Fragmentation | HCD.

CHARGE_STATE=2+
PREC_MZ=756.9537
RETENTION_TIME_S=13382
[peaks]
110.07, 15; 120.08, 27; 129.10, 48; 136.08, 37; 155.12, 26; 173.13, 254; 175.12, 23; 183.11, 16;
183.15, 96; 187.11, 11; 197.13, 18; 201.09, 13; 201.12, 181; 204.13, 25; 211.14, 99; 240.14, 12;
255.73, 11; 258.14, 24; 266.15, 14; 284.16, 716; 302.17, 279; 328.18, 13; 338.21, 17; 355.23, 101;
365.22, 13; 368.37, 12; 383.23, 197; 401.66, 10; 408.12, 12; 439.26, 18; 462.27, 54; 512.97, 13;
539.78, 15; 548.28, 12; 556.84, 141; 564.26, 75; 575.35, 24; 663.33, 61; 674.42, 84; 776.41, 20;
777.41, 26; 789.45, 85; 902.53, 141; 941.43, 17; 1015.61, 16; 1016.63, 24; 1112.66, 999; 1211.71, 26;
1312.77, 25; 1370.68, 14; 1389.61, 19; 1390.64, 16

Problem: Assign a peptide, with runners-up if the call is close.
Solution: SLTVPILDVLSSLR
Probability correct: 0.99
Close rivals: nothing close

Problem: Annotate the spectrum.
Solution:
ion	m/z
a2	173.13
y1	175.12
b2-H2O	183.11
PI-CO internal	183.15
VP internal	197.13
b2	201.12
PI internal	211.14
b3-H2O	284.16
b3	302.17
LDV internal	328.18
b4-H2O	383.23
PILD internal	439.26
y4	462.27
y10(2+)	556.84
y5	575.35
y6	674.42
y7	789.45
y8	902.53
y9	1015.61
y10	1112.66
y12	1312.77

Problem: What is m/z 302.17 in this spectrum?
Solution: That's b3 at m/z 302.17, in other words the first 3 residues (SLT), charge 1+.

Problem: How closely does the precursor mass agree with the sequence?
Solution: We calculate m/z 756.9534, so the error is +0.4 ppm.